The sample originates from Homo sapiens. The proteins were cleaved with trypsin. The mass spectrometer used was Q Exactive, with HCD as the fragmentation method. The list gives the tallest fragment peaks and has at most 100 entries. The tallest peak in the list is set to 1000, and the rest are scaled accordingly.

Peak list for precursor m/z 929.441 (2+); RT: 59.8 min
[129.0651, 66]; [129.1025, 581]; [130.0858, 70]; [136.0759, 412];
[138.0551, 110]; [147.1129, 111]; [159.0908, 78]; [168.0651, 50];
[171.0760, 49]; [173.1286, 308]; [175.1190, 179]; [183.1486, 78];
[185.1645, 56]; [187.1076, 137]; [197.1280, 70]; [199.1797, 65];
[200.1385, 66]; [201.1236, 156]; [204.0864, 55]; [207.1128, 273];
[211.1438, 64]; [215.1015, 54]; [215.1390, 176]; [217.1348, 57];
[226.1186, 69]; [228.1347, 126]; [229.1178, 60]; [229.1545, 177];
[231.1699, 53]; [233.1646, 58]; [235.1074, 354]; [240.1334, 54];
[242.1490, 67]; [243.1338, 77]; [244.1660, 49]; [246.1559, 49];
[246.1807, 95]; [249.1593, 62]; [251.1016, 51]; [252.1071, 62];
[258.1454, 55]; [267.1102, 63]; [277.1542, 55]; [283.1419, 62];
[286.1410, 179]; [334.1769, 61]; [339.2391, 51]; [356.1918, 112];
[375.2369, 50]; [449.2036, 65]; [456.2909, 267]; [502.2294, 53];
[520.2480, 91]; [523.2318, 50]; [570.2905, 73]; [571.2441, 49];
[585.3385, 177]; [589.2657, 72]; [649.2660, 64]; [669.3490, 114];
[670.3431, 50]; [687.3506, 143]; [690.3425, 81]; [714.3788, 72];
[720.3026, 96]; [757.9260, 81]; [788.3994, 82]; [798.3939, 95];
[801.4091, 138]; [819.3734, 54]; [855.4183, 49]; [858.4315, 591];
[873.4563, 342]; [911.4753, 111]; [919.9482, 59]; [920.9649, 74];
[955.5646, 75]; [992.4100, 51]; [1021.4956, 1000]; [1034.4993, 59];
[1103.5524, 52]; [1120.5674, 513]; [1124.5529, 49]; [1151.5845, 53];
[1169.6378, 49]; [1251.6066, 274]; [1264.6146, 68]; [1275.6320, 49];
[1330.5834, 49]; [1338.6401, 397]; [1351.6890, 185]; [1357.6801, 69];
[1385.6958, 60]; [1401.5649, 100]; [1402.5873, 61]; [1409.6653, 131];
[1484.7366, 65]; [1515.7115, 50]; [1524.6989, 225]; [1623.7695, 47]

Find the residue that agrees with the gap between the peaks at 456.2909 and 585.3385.
Delta = 129.0476; match: glutamate (E) (residue mass 129.0426).

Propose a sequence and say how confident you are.
SFVDASMVYGSEEPLAR
How sure: 0.99
Runners-up: n/a

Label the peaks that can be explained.
1021.4956 y9, 858.4315 y8, 1120.5674 y10, 136.0759 Imm-Y, 1338.6401 y12, 235.1074 b2, 1251.6066 y11, 207.1128 a2, 456.2909 y4, 1524.6989 y14, 286.1410 internal VDA, 175.1190 y1, 585.3385 y5, 801.4091 y7, 187.1076 internal VD-CO, 1409.6653 y13, 720.3026 b7-H2O, 183.1486 internal PL-CO, 589.2657 b6-H2O, 714.3788 y6, 449.2036 b4, 211.1438 internal PL, 334.1769 b3, 1402.5873 b13, 819.3734 b8-H2O, 215.1015 internal VD, 502.2294 b5-H2O, 246.1559 y2, 1623.7695 y15

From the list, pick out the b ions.
b2, b3, b4 and b13.

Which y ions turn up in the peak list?
y1, y2, y4, y5, y6, y7, y8, y9, y10, y11, y12, y13, y14 and y15.